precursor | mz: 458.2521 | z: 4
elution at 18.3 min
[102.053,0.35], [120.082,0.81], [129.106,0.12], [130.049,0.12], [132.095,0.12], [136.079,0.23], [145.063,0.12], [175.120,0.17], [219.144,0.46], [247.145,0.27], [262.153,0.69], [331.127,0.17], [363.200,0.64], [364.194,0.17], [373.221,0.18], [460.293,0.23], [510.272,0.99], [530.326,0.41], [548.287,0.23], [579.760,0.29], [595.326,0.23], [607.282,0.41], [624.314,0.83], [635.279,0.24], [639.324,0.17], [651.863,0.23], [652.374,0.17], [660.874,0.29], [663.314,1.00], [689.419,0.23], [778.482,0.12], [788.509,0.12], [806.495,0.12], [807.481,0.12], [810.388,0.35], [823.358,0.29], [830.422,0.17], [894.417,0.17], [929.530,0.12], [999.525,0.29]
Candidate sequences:
* QKHSIVLIASENFTSR: fairly confident
Elemental formula: C80H132N24O25 | Theoretical neutral mass: 1828.9795 Da | Precursor error: -0.1 ppm | Cleavages seen: 7 of 15 | Measured neutral mass: 1828.979 Da | Order taken from the database: Q1-L7, A9-E11
Assignments:
m/z 120.082: immonium F
m/z 175.120: y1
m/z 262.153: y2
m/z 331.127: int(SEN)
m/z 363.200: y3
m/z 460.293: b8^2
m/z 510.272: y4
m/z 530.326: b10-H2O^2
m/z 607.282: y5-NH3
m/z 624.314: y5
m/z 651.863: b12-H2O^2
m/z 660.874: b12^2
m/z 806.495: b7
m/z 823.358: y7-NH3

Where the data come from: Recorded for this sample: organism: Schwanniomyces etchellsii; strain: CECT 11406; material: yeast cells. The protease here was trypsin. The peptides were measured on TripleTOF 6600+.